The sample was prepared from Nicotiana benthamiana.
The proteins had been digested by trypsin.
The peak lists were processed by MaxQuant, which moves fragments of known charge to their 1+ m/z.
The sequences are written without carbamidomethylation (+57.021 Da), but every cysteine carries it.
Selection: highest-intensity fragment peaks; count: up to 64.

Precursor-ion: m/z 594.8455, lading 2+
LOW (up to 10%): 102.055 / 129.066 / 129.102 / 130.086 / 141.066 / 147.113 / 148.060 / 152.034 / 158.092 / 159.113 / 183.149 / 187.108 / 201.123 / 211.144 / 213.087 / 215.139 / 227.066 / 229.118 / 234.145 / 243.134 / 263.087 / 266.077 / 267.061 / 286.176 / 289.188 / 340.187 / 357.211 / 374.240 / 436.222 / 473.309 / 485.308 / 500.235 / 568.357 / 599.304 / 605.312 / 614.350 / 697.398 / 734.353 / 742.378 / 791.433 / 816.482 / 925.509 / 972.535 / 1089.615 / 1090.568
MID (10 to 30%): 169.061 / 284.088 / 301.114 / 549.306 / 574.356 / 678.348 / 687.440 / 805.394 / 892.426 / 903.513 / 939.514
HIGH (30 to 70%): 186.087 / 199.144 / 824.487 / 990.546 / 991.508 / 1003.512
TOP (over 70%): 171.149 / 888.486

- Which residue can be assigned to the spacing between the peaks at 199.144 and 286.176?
  The spacing comes out at 87.032. That corresponds to serine (S), residue mass 87.032.

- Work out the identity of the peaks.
  imm(E) (102.06); y1-H2O+ (129.10); y1-NH3+ (130.09); y1+ (147.11); a2+ (171.15); b2+ (199.14); b3+ (286.18); y3-NH3+ (357.21); y3+ (374.24); y4+ (473.31); y5+ (574.36); y6+ (687.44); y7+ (816.48); y8+ (903.51); y9-H2O+ (972.54); y9+ (990.55); y10+ (1089.62)

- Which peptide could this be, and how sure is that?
  VVSSELTVQVK
How sure: 99%
Competing matches: none

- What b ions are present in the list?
  b2 and b3.

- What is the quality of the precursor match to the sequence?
  That is an error of +0.2 ppm, since the calculated m/z is 594.8454.